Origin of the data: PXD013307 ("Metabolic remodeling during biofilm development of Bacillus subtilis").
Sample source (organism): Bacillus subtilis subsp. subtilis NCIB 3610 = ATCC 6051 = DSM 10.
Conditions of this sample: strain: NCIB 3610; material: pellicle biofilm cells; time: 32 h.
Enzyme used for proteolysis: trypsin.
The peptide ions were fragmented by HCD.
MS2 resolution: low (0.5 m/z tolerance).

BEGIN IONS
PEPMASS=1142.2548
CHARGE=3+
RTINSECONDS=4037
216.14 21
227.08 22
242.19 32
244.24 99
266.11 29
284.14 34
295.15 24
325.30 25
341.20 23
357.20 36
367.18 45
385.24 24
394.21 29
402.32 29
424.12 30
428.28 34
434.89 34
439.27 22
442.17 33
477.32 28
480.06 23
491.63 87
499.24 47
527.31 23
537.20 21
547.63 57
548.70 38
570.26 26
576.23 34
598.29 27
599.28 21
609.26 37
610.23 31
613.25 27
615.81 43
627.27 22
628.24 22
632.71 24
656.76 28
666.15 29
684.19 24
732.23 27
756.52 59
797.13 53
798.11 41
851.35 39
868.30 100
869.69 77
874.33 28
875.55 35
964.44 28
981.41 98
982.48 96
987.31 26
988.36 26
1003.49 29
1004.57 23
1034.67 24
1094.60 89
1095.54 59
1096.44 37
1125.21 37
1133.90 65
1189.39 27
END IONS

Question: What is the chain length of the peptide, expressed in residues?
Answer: Its length is 32 residues.

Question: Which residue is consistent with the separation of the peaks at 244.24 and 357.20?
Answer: The distance between the peaks is 112.96, which fits the residue mass of leucine or isoleucine (L/I), 113.08.

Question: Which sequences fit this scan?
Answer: C[Carbamidomethyl]ASHNNLALLMSQAGPSVTIEPVSYWVAALPK
Posterior probability: 99%

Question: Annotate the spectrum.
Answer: 227.08 [y2-NH3], 244.24 [y2], 357.20 [y3], 428.28 [y4], 434.89 [b8²⁺], 499.24 [y5], 570.26 [b5], 598.29 [y6], 613.25 [b11²⁺], 615.81 [y11²⁺], 656.76 [b12²⁺], 666.15 [b6-H2O], 684.19 [b6], 756.52 [b14²⁺], 797.13 [b7], 868.30 [b8], 964.44 [b9-NH3], 981.41 [b9], 1034.67 [y9], 1094.60 [b10], 1095.54 [b10 isotope]

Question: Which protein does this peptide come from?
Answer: Zinc chaperone YciC (yciC, P94400), residues 295 to 326.

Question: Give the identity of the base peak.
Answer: The ion b8 accounts for m/z 868.30: the first 8 residues (CASHNNLA), charge 1+.

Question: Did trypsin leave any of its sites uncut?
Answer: None were missed.